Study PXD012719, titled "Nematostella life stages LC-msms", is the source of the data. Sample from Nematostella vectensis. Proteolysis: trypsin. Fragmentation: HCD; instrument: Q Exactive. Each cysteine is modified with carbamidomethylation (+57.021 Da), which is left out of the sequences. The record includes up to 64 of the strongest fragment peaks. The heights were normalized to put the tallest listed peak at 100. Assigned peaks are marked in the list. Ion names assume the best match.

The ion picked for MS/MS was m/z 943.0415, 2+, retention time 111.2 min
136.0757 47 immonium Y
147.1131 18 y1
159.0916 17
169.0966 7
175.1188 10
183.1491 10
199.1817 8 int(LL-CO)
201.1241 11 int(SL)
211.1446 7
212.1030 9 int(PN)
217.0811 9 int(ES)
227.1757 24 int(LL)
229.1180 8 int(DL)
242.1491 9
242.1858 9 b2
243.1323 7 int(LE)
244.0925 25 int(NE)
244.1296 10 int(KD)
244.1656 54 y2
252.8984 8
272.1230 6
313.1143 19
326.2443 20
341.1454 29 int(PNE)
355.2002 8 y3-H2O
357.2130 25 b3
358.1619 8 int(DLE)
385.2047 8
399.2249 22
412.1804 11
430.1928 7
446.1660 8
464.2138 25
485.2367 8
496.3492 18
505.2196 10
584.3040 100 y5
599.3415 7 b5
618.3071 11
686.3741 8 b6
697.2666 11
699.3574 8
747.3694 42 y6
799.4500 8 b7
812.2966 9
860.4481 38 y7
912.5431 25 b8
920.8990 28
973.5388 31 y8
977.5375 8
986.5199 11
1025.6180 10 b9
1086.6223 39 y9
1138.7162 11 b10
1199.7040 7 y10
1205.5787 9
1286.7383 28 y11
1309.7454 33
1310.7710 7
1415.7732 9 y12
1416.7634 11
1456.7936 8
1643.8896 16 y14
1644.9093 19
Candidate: LKDLESLLILYPNEPK
Confidence: very strong
Mods: none; Theoretical neutral mass: 1884.0608 Da; Mass error: +4.0 ppm; Matched intensity: 63%; Bond coverage: 12 of 15; Taxon: Nematostella vectensis